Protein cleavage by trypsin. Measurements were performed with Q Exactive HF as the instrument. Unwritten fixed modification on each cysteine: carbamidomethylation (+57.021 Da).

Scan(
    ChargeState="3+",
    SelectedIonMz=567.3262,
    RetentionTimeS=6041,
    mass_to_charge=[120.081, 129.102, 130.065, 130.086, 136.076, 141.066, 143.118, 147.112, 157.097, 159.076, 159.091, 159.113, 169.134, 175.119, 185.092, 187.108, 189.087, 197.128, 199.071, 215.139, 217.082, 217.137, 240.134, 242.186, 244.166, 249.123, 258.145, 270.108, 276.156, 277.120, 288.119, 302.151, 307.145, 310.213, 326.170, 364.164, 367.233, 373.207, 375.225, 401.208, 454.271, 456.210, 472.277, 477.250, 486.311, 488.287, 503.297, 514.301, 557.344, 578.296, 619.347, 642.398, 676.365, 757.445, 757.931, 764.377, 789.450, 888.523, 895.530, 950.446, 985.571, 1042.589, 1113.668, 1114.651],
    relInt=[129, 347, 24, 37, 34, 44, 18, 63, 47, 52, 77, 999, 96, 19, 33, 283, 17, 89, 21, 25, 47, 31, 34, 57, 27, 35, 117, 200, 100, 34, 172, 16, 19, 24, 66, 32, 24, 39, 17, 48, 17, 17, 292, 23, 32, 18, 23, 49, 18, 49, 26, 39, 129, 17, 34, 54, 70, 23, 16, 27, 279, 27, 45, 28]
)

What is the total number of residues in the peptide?
It has 16 residues.

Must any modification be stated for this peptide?
None.

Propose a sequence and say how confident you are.
  SVASEIKPVIGFPVEK | confident

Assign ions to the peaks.
y1 at 147.112, y2 at 276.156, y3 at 375.225, y4 at 472.277, y5 at 619.347, y6 at 676.365, y7 at 789.450, y8 at 888.523, y9 at 985.571, y10 at 1113.668, b2 at 187.108, b3 at 258.145, y1-18 at 129.102, y1-17 at 130.086, y4-18 at 454.271, b3-18 at 240.134, b5-18 at 456.210, a2 at 159.113, int AS-18 at 141.066, int AS at 159.076, int PV-28 at 169.134, int SE-28 at 189.087, int PV at 197.128, int SE-18 at 199.071, int SE at 217.082, int IK at 242.186, int ASE-18 at 270.108, int ASE at 288.119, int GFP at 302.151, int PVI at 310.213, int PVE at 326.170, int PVIG at 367.233, int PVIGF at 514.301, immonium F at 120.081

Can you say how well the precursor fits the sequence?
The calculated m/z equals 567.3258; accordingly, the error equals +0.7 ppm.

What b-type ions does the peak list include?
b2 and b3.

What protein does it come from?
NADP-dependent oxidoreductase domain-containing protein (LOC100783464, K7MRE8), residues 352 to 367.

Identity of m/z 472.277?
m/z 472.277 is y4: the last 4 residues (PVEK), charge 1+.